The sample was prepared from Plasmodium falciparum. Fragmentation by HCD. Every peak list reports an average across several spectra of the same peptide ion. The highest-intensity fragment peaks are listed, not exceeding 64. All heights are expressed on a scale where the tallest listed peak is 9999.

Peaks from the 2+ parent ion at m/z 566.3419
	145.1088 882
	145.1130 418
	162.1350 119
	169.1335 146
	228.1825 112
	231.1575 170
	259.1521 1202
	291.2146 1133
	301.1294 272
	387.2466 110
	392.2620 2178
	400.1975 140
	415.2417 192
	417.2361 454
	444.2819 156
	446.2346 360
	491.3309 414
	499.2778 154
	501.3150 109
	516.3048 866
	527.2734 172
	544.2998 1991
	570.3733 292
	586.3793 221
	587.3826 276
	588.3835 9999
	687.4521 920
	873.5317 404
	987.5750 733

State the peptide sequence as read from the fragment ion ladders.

The precursor at m/z 566.3419, charge 2+, has a neutral mass of 1130.669 Da.

Series: y; read from: C-terminus; start: water plus a proton (19.018):
y1 291.2146: +272.1968 = K(+144.10)
y2 392.2620: +101.0474 = T
y3 491.3309: +99.0689 = V
y4 588.3835: +97.0526 = P
y5 687.4521: +99.0686 = V
y6 873.5317: +186.0796 = W
Last y ion to whole peptide (MH+): 258.14 = N with the terminal +144.10

b series, N-terminal end first, starting from the mass of a proton (1.007):
b1 259.1521: +258.1448 = N with the terminal +144.10
b3 544.2998: +285.1477 = a gap that could be E + R, or V + W

This spectrum was matched to [iTRAQ4plex]-NWVPVTK[iTRAQ4plex], which has a computed mass of 1130.669 Da.

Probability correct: 99%
Annotation:
m/z 291.2146: y1
m/z 392.2620: y2
m/z 491.3309: y3
m/z 588.3835: y4
m/z 687.4521: y5
m/z 873.5317: y6
m/z 259.1521: b1
m/z 544.2998: b3
m/z 570.3733: y4-H2O
m/z 527.2734: b3-NH3
m/z 231.1575: a1
m/z 417.2361: a2
m/z 516.3048: a3
m/z 145.1088: intact tag